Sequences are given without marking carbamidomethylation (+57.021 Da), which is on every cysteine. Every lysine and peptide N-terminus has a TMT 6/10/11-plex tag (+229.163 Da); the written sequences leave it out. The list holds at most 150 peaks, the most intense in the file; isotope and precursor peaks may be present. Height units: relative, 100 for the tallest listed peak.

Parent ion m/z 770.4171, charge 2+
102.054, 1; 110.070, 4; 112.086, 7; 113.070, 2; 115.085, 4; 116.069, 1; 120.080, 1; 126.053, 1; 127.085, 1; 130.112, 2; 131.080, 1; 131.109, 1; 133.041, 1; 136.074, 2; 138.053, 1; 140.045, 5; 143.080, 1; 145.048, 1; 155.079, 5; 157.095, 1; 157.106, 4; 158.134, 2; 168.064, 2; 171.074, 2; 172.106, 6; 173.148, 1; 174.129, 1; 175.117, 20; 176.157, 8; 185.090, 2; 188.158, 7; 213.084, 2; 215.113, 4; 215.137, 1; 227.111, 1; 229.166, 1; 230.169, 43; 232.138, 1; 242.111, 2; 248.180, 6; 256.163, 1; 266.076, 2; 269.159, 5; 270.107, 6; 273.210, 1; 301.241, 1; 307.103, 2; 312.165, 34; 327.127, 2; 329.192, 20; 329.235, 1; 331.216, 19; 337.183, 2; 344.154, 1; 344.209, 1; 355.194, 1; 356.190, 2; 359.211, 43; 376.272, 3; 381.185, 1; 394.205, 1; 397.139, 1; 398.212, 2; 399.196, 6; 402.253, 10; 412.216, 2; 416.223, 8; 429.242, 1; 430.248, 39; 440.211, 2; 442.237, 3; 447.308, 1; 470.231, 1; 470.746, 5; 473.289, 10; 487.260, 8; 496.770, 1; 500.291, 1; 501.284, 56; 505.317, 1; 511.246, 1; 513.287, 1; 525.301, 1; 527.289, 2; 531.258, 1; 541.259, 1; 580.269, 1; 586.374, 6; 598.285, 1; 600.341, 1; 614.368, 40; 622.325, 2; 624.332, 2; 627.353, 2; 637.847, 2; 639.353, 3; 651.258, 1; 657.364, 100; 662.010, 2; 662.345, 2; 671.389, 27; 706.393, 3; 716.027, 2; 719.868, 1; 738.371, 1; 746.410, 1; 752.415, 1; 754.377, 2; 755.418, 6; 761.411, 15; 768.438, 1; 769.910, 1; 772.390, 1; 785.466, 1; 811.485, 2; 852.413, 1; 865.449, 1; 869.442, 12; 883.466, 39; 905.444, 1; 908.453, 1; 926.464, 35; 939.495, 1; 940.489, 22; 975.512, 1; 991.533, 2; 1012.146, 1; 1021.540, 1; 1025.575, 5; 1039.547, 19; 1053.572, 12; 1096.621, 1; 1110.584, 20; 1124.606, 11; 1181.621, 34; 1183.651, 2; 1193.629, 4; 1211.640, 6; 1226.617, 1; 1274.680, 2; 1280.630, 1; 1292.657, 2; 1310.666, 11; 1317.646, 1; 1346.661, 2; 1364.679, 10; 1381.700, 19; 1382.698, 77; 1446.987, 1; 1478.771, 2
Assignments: 657.364: y7+, 501.284: b3+, 230.169: tag ion, 359.211: b1+, 614.368: b4+, 430.248: b2+, 883.466: b7+, 926.464: y10+, 1181.621: y13+, 312.165: y3-NH3+, 671.389: b5+, 940.489: b8+, 1110.584: y12+, 329.192: y3+, 175.117: y1+, 331.216: a1+, 1039.547: y11+, 761.411: precursor-H2O++, 1053.572: b9+, 869.442: y9+, 1124.606: b10+, 473.289: a3+, 402.253: a2+, 416.223: y4+, 487.260: y5+, 112.086: imm R-NH3, 270.107: internal-GPD, 399.196: y4-NH3+, 1211.640: b11+, 586.374: a4+, 155.079: internal-GP, 1025.575: a9+, 215.113: y2-NH3+, 157.106: y1-H2O+, 115.085: internal-AA-CO, 1193.629: b11-H2O+, 639.353: y7-H2O+, 1183.651: a11+, 213.084: internal-PD, 327.127: internal-GPDG, 398.212: y4-H2O+, 242.111: internal-SPG, 185.090: internal-SP, 754.377: y8-H2O+, 232.138: y2+, 600.341: y6+, 908.453: y10-H2O+, 157.095: internal-SP-CO, 768.438: b6+, 143.080: internal-AA, 772.390: y8+, 470.231: y5-NH3+, 541.259: internal-PDGIAS, 1021.540: y11-H2O+, 256.163: internal-AAL, 1096.621: a10+, 102.054: imm E, 852.413: y9-NH3+, 127.085: internal-GP-CO, 865.449: b7-H2O+
Likeliest peptide: EAALGPDGIASPGR
Assignment confidence: secure
Competing matches: nothing close
Calculated mass: 1538.8256 Da; Error: -3.8 ppm; Cleavages seen: 13 of 13; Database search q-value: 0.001; Protein's organism: Nematostella vectensis; Order not shown by the fragments: none

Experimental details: Sample organism: Nematostella vectensis. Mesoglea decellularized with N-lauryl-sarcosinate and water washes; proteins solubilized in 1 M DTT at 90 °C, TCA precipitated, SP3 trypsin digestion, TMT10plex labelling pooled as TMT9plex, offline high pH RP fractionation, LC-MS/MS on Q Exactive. The sample: material: decellularized mesoglea (extracellular matrix). The sample was digested using trypsin. The instrument used was Q Exactive.